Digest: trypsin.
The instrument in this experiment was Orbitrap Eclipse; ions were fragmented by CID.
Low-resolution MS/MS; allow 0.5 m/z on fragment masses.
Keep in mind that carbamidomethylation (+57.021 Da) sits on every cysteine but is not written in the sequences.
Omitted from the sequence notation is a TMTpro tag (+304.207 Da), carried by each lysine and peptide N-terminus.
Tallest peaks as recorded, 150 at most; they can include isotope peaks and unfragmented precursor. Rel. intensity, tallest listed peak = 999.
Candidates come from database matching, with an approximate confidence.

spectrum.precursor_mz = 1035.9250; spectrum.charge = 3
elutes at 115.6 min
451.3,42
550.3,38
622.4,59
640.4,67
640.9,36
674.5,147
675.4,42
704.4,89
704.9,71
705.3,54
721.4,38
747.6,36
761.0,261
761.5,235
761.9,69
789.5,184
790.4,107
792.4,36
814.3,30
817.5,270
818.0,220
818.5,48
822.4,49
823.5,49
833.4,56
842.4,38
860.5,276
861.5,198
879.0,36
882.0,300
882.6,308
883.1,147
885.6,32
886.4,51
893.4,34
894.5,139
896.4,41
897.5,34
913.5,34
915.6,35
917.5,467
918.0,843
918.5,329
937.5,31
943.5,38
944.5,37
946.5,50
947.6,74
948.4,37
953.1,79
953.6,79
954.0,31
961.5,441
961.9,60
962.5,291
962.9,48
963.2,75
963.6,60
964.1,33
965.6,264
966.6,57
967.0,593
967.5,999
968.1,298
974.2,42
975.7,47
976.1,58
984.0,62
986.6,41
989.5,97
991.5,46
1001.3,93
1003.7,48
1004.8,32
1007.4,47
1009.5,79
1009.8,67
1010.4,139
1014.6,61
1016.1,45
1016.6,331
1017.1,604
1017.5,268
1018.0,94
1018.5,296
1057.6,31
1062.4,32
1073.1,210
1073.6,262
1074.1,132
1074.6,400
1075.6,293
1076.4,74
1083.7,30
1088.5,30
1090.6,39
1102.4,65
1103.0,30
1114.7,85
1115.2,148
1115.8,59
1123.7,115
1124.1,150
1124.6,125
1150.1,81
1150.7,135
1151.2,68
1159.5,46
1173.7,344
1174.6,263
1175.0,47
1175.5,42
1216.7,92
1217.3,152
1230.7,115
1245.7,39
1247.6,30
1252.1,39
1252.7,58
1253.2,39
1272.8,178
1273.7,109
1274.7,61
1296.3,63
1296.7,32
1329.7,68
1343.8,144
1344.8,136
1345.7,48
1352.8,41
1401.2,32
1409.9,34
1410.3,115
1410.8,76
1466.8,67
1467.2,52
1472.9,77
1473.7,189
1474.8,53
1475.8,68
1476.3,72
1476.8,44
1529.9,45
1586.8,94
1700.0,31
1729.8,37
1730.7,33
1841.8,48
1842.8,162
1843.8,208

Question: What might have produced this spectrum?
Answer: KGENIEQLLEAVVLTADASLDLR
Certainty: very high, 99%

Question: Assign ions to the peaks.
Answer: y6 (674.5), y6 isotope (675.4), b7²⁺ (704.4), b8²⁺ (761.0), y7 (789.5), y7 isotope (790.4), b9²⁺ (817.5), y8-H2O (842.4), y8 (860.5), b10²⁺ (882.0), b11²⁺ (918.0), y9-H2O (943.5), y9 (961.5), b12²⁺ (967.5), b13²⁺ (1017.1), b14²⁺ (1073.6), y10 (1074.6), y10 isotope (1075.6), b15-H2O²⁺ (1114.7), b15²⁺ (1124.1), b5 (1150.7), y11 (1173.7), y11 isotope (1174.6), b17²⁺ (1216.7), y12 (1272.8), y12 isotope (1273.7), y13 (1343.8), y13 isotope (1344.8), y14 (1472.9)

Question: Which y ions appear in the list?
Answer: y6, y7, y8, y9, y10, y11, y12, y13 and y14.

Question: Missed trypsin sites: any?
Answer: 1, namely after K1.